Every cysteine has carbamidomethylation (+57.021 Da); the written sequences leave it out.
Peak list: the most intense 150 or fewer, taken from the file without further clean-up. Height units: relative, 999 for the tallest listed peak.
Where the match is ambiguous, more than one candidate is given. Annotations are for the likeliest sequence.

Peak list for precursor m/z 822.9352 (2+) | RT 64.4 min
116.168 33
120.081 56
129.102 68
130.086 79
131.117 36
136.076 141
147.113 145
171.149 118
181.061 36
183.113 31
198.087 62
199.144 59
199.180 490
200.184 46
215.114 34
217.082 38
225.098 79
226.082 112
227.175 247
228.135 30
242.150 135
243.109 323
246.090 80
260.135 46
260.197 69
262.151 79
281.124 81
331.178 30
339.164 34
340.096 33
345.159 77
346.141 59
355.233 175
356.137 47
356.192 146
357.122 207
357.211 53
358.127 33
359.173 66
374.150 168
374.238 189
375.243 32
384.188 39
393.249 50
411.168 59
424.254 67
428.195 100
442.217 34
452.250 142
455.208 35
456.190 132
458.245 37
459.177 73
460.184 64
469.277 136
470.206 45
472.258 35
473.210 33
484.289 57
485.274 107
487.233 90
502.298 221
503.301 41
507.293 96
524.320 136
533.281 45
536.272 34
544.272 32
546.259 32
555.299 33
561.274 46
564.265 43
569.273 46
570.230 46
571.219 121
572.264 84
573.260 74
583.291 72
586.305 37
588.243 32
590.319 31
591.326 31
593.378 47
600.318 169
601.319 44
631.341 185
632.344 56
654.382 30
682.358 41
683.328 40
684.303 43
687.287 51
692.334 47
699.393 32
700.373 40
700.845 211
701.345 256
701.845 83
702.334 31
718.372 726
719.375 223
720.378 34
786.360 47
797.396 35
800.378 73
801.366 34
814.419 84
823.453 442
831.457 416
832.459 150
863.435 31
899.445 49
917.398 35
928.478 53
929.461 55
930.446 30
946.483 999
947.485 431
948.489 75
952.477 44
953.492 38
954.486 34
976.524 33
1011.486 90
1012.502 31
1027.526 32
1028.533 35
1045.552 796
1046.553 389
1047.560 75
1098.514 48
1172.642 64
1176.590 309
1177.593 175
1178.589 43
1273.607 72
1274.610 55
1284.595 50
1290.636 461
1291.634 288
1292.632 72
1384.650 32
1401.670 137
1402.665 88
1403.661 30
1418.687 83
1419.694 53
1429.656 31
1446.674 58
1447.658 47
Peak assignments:
147.11,y1 +K
260.20,y2 +I
374.24,y3 +N
502.30,y4 +Q
631.34,y5 +E
718.37,y6 +S
831.46,y7 +I
946.48,y8 +D
1045.55,y9 +V
1176.59,y10 +M
1290.64,y11 +N
1418.69,y12 +Q
227.18,b2 +LL
355.23,b3 +Q
469.28,b4 +N
600.32,b5 +M
814.42,b7 +VD
129.10,y1-H2O
130.09,y1-NH3
357.21,y3-NH3
484.29,y4-H2O
485.27,y4-NH3
701.35,y6-NH3
928.48,y8-H2O
929.46,y8-NH3
1028.53,y9-NH3
1273.61,y11-NH3
1401.67,y12-NH3
700.85,y12-H2O++
452.25,b4-NH3
583.29,b5-NH3
682.36,b6-NH3
199.18,a2
215.11,internal-QN-CO
217.08,internal-SE
228.14,internal-NI
242.15,internal-LQ
243.11,internal-QN
246.09,internal-NM
345.16,internal-NMV
346.14,internal-MVD
356.19,internal-LQN
374.15,internal-QNM
460.18,internal-NMVD
487.23,internal-LQNM
200.18,a2 iso1
375.24,y3 iso1
503.30,y4 iso1
601.32,b5 iso1
632.34,y5 iso1
719.38,y6 iso1
720.38,y6 iso2
832.46,y7 iso1
947.49,y8 iso1
948.49,y8 iso2
1046.55,y9 iso1
1047.56,y9 iso2
1177.59,y10 iso1
1178.59,y10 iso2
1274.61,y11-NH3 iso1
1291.63,y11 iso1
1292.63,y11 iso2
1402.67,y12-NH3 iso1
1403.66,y12-NH3 iso2
1419.69,y12 iso1
Proposed sequence: LLQNMVDISEQNIK
Confidence: high
Mods: none | Precursor error: +0.4 ppm | Share of listed intensity explained: 69% | Bond coverage: 12 of 13 | Observed mass: 1643.856 Da

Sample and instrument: Derived from Segatella baroniae B14. Recorded for this sample: strain: B14; material: cells; medium: M2-B. Proteins were subjected to digestion with trypsin. MS2 spectra: HCD, acquired on Q Exactive HF.